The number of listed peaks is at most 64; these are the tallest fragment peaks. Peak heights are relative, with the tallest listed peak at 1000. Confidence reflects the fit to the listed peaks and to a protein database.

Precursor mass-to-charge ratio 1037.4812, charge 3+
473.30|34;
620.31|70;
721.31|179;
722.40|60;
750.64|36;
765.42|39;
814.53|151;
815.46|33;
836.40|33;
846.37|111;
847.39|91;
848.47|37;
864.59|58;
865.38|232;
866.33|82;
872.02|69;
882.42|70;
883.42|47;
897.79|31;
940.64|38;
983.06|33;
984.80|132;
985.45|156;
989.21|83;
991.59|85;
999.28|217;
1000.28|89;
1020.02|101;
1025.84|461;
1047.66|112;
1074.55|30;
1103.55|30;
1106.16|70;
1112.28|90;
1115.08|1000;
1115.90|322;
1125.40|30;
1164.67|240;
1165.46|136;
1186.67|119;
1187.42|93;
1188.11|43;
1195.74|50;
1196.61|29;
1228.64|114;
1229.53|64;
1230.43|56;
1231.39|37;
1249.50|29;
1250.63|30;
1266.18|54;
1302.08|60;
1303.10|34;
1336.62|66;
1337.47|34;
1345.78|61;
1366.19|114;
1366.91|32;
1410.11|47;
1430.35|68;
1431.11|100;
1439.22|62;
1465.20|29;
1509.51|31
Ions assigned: 721.31 (y7+); 836.40 (y8+ +D); 999.28 (y9+ +Y); 1112.28 (y10+ +I); 1249.50 (y11+ +H); 814.53 (y14++ +KYS); 872.02 (y15++ +D); 984.80 (y17++ +PE); 1115.08 (y19++ +PY); 1164.67 (y20++ +V); 1228.64 (y21++ +K); 1302.08 (y22++ +F); 1345.78 (y23++ +S); 1410.11 (y24++ +E); 882.42 (b7+); 620.31 (b10++ +PYP); 1195.74 (b19++); 1439.22 (b24++); 865.38 (b7-NH3+); 1125.40 (b9-NH3+); 1047.66 (b17-H2O++); 1186.67 (b19-H2O++); 722.40 (y7+ 13C); 866.33 (b7-NH3+ 13C); 883.42 (b7+ 13C); 1000.28 (y9+ 13C)
Leading candidate: QYESFKVPYPEDKYSHIYDSAAEESK
P(correct): 99%
Calculated mass: 3109.4193 Da
Bond coverage: 16 of 25
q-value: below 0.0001
Protein match: ATP synthase subunit d, mitochondrial (BEMITA_LOCUS1298, A0A9N9ZY25)
Protein positions: 72-97
Neutral mass: 3109.422 Da
Order not fixed by the main ion series: Q1-Y2, P8-Y9, K13-S15, S20-E24, S25-K26

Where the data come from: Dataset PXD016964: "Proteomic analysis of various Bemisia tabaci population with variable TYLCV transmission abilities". The sample was obtained from Bemisia tabaci. Recorded for this sample: material: whole adult insects; medium: cotton seedlings. Enzymatic digestion was performed using trypsin. Instrument = LTQ Orbitrap Velos. The fragment scans are low resolution (about ±0.5 m/z).